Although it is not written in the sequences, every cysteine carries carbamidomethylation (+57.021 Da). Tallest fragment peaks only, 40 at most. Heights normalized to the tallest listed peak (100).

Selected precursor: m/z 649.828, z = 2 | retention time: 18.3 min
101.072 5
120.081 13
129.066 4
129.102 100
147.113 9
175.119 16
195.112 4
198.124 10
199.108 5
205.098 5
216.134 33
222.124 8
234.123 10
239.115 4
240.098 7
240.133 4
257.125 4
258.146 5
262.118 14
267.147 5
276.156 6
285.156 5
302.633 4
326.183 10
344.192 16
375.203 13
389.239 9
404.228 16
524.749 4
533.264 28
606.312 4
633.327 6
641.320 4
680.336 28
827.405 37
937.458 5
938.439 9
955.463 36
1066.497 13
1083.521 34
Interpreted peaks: y1 +R = 175.119, y3 +TQ = 404.228, y4 +E = 533.264, y5 +F = 680.336, y6 +F = 827.405, y7 +Q = 955.463, y8 +Q = 1083.521, y9 2+ +K = 606.312, b2 +SK = 216.134, b3 +Q = 344.192, y7-H2O = 937.458, y7-NH3 = 938.439, y8-NH3 = 1066.497, b2-H2O = 198.124, b2-NH3 = 199.108, b3-H2O = 326.183, prec-NH3 2+ = 641.320, int. QQ = 257.125, Imm-Q = 101.072, Imm-F = 120.081
Sequences that fit:
- SKQQFFETQR, 99%
Modifications: none
Formula: C57H87N17O18
Calculated monoisotopic mass: 1297.6415 Da
Matched intensity: 59%
Bond coverage: 8 of 9
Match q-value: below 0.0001
Source protein: Dynein light chain type 1 2 (EmuJ_000967000, A0A068YI72)
Position in protein: 409-418
Species: Echinococcus multilocularis
Observed mass: 1297.641 Da

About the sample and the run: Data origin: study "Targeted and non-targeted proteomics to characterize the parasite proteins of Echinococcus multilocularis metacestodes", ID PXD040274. Sample species: Echinococcus multilocularis. The sample: material: metacestode vesicle tissue; method: nanoLC C18, Q Exactive, data-dependent label-free. Digestion was done with trypsin. Ion dissociation was performed by HCD.